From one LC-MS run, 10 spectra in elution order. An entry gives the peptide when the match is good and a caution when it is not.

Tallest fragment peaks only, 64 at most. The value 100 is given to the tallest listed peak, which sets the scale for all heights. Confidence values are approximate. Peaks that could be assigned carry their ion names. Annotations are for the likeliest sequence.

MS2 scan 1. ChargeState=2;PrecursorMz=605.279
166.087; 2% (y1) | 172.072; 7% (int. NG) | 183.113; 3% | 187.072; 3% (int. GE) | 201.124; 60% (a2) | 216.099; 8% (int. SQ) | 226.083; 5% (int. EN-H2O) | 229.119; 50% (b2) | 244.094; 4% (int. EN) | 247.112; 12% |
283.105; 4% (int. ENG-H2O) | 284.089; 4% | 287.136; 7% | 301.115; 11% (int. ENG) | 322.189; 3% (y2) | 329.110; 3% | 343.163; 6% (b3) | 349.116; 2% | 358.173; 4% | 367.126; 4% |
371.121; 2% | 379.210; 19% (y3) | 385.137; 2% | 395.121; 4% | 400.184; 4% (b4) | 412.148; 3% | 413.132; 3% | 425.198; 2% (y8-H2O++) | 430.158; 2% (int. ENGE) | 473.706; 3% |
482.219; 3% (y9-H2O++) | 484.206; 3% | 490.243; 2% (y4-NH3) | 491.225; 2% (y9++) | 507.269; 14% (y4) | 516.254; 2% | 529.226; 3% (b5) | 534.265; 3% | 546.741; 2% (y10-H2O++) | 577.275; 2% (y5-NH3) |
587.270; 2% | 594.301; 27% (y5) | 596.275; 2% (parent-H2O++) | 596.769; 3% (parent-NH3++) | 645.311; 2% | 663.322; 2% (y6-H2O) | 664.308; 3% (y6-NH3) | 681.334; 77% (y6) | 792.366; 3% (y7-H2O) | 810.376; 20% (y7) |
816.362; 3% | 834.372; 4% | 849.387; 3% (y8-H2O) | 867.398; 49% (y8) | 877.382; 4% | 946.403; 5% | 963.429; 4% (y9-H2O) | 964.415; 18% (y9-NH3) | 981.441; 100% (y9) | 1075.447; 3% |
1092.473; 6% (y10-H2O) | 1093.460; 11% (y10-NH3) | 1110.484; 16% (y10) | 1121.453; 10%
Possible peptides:
1) VENGESSQGRF	0.99
Theoretical neutral mass: 1208.5422 Da; Organism: Homo sapiens

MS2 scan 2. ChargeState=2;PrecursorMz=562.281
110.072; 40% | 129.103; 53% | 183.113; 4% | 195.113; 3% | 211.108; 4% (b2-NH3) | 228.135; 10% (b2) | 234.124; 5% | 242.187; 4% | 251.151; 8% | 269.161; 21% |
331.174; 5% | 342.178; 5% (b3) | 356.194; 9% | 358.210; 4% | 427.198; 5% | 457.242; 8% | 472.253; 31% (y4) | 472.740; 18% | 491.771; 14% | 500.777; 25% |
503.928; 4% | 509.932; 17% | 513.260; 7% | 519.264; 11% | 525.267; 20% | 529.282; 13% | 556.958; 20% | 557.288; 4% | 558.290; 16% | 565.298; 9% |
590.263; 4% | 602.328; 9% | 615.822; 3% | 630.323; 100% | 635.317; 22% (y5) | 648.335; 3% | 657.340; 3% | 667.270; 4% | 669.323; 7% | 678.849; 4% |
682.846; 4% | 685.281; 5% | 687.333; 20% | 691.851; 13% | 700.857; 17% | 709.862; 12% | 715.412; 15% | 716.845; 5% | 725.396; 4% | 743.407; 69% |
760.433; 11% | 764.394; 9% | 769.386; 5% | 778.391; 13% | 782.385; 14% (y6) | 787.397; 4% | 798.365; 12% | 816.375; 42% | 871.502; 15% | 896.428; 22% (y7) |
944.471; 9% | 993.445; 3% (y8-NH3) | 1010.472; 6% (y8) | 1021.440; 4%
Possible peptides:
1) LNNFYPREA	0.90
Theoretical neutral mass: 1122.5458 Da

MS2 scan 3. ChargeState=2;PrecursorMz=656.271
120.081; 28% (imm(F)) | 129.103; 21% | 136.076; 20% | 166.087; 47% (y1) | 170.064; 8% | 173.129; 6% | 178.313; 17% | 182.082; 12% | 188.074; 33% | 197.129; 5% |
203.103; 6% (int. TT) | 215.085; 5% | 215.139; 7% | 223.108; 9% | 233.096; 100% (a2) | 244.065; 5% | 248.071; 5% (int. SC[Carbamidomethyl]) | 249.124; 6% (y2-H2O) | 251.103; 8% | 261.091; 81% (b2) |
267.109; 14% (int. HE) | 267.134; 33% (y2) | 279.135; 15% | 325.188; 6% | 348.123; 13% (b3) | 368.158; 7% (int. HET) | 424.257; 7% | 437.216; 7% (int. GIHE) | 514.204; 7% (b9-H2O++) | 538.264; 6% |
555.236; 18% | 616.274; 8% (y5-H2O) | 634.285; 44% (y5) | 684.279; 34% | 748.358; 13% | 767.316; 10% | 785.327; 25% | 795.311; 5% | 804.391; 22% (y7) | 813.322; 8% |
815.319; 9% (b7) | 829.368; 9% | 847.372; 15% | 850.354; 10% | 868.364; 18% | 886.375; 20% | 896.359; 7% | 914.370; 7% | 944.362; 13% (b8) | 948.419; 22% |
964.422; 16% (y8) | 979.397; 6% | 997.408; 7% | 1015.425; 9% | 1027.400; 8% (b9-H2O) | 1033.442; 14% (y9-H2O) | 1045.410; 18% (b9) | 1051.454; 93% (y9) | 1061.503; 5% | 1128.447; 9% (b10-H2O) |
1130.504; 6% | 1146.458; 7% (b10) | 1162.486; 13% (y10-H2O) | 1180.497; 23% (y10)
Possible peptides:
1) MESC[Carbamidomethyl]GIHETTF	0.99
Theoretical neutral mass: 1310.5271 Da

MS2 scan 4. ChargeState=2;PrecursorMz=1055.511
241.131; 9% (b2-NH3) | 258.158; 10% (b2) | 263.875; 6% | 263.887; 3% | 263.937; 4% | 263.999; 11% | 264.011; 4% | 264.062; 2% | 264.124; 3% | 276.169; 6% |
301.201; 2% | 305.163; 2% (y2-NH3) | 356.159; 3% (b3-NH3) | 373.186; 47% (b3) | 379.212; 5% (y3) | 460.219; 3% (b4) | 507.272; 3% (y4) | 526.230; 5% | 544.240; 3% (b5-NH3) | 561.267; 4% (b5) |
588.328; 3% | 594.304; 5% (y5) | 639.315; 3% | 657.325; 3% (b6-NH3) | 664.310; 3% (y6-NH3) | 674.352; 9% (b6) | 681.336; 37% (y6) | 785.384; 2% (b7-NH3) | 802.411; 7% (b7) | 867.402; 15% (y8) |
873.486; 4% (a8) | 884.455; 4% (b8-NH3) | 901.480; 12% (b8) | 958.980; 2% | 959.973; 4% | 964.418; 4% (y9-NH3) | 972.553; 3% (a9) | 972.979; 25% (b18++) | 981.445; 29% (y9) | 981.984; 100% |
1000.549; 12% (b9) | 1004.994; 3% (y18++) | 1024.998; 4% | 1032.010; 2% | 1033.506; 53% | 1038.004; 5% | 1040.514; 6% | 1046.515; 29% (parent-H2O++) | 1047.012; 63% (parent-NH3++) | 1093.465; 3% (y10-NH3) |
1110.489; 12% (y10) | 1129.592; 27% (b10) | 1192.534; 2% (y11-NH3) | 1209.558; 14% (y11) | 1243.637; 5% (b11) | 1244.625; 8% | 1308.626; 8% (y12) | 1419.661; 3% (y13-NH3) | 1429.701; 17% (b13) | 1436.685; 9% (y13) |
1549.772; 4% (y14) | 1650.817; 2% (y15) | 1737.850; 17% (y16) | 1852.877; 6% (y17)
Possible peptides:
1) TRDSTIQVVENGESSQGRF	0.99
Theoretical neutral mass: 2109.0087 Da; Organism: Homo sapiens

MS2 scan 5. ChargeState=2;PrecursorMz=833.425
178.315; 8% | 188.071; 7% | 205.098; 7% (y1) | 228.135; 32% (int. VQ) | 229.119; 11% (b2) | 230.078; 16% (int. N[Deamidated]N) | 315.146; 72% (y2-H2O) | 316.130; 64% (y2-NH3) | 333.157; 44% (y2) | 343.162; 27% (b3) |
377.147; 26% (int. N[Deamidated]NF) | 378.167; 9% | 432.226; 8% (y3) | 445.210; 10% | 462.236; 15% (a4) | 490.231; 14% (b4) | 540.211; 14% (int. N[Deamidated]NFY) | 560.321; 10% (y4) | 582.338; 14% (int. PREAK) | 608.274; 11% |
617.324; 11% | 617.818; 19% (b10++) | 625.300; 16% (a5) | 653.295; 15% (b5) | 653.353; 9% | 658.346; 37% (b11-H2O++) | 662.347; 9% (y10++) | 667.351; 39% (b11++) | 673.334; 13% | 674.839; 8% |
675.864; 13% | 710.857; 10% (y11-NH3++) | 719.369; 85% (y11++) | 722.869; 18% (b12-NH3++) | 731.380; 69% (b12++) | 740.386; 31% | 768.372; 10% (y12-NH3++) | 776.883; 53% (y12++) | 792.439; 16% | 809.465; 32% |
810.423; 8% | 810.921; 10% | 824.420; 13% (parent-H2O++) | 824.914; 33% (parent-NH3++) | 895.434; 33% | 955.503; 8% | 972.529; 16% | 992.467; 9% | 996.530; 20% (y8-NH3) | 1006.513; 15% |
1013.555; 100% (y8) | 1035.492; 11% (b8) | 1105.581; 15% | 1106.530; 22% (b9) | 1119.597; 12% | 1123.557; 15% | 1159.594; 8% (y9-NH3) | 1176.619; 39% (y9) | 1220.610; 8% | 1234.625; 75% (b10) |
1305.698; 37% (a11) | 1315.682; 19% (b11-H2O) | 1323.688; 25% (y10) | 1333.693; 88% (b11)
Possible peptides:
1) LN[Deamidated]NFYPREAKVQW	0.95
Theoretical neutral mass: 1664.8311 Da

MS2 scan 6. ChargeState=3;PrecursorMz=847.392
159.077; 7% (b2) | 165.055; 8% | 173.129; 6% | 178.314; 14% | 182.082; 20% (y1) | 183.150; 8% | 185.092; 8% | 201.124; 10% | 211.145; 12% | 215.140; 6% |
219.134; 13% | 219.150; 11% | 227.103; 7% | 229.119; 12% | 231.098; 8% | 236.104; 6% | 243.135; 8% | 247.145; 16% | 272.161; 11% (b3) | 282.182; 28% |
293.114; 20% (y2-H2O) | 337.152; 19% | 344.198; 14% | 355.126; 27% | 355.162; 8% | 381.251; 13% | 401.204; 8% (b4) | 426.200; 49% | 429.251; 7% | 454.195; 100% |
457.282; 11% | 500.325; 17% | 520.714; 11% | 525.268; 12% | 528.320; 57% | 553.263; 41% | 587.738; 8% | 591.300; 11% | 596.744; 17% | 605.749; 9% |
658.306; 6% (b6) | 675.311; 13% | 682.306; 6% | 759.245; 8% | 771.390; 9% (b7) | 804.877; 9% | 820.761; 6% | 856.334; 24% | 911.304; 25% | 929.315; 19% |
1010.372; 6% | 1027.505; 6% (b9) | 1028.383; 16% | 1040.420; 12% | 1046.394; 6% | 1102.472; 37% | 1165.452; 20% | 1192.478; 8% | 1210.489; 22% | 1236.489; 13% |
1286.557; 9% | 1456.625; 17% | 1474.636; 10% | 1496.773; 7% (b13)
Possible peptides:
1) SALEEQLQQIRAETEC[Carbamidomethyl]QNTEY	0.90
Theoretical neutral mass: 2539.1497 Da; Organism: Homo sapiens

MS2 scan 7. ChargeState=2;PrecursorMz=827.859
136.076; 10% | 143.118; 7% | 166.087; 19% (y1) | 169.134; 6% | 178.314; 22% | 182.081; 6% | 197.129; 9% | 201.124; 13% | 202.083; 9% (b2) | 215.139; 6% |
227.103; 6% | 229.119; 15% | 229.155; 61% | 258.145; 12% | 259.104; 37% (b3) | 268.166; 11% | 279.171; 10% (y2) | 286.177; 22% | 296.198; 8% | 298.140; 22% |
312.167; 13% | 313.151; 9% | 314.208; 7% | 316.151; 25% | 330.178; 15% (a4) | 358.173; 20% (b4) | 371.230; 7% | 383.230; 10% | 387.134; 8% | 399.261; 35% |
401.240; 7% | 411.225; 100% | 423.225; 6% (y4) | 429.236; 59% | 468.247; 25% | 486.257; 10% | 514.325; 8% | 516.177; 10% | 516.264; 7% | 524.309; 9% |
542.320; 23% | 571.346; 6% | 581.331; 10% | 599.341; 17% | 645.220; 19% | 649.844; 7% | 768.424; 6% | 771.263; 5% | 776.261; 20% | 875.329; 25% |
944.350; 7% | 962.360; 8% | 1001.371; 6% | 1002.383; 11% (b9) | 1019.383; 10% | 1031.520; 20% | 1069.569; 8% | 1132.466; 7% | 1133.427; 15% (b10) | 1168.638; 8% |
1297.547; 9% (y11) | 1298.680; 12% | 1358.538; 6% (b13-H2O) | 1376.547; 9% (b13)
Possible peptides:
1) SNGVPEC[Carbamidomethyl]EEMVSGLF	0.99
Theoretical neutral mass: 1653.7015 Da; Organism: Homo sapiens

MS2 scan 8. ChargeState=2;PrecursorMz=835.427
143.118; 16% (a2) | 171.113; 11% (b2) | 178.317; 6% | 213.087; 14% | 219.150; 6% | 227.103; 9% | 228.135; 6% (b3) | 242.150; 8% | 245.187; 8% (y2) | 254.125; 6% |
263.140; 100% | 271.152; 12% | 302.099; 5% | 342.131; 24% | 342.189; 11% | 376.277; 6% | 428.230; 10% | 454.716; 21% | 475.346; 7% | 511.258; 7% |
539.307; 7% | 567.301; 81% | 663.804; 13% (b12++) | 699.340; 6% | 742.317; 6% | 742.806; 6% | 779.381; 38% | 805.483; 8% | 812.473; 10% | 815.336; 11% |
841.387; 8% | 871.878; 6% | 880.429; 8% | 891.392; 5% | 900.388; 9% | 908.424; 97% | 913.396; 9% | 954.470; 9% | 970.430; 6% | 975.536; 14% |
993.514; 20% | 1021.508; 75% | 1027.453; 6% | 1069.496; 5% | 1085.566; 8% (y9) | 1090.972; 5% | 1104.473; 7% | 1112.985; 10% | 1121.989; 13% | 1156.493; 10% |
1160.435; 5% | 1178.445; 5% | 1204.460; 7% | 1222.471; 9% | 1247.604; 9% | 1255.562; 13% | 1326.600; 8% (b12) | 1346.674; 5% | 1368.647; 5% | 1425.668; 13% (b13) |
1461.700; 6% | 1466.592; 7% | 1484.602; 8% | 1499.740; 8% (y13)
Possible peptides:
1) AVGEDLFQEAHEVIL	0.65

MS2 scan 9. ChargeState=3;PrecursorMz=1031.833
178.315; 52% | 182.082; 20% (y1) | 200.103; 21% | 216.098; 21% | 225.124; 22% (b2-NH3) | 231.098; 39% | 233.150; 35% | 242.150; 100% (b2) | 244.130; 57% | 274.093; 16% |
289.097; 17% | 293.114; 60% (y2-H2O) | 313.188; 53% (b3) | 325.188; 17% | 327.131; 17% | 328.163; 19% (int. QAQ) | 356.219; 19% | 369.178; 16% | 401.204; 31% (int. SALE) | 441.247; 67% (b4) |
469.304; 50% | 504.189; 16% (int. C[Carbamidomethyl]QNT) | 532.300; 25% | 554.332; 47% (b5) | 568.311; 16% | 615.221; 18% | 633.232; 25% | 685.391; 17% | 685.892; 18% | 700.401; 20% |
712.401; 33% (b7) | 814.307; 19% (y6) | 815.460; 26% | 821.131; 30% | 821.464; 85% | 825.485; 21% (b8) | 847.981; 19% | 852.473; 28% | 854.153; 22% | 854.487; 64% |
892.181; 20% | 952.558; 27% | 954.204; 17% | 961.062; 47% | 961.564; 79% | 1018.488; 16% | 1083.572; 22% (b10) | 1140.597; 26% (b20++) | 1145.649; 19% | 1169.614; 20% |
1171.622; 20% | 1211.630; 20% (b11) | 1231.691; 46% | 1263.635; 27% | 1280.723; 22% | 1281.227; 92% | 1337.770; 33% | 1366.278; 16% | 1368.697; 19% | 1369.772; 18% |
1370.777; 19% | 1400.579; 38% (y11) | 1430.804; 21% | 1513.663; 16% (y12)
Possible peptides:
1) IQAQISALEEQLQQIRAETEC[Carbamidomethyl]QNTEY	0.90
Theoretical neutral mass: 3092.4721 Da; Organism: Homo sapiens

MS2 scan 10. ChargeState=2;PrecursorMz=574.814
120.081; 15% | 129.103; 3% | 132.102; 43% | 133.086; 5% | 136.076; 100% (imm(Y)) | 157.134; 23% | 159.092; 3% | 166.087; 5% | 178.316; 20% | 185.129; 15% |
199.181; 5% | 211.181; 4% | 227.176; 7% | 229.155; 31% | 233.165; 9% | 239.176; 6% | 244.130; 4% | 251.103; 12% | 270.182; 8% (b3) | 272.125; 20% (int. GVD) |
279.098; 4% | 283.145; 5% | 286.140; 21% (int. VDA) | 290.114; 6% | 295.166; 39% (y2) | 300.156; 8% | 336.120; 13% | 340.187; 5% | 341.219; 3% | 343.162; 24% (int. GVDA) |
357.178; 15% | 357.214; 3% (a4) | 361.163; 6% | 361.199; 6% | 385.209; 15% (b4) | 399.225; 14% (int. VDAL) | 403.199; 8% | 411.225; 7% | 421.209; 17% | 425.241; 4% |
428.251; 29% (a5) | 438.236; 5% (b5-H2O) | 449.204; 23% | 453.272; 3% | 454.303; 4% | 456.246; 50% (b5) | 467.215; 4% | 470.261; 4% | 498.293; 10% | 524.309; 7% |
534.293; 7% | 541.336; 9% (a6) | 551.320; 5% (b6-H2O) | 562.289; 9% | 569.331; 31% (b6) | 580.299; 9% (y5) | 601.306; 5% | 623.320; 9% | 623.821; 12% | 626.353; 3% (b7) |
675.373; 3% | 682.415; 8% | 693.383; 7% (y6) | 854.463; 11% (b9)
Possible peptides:
1) LGVDALGLN[Deamidated]IY	0.98
Theoretical neutral mass: 1147.6125 Da
Further peaks fit a co-eluting peptide: ALDGVILGDYL (2+, m/z 574.81): 132.102 (y1) | 185.129 (b2) | 300.156 (b3) | 357.178 (b4) | 467.215 (y4) | 682.415 (b7)

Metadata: Species sampled: Homo sapiens. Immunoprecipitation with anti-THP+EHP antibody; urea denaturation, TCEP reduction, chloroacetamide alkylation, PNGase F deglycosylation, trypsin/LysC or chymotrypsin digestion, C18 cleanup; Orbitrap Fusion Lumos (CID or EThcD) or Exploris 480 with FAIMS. Recorded for this sample: method: Orbitrap Fusion Lumos, chymotrypsin digest, EThcD. The proteins had been digested by chymotrypsin. Fragmentation used: HCD.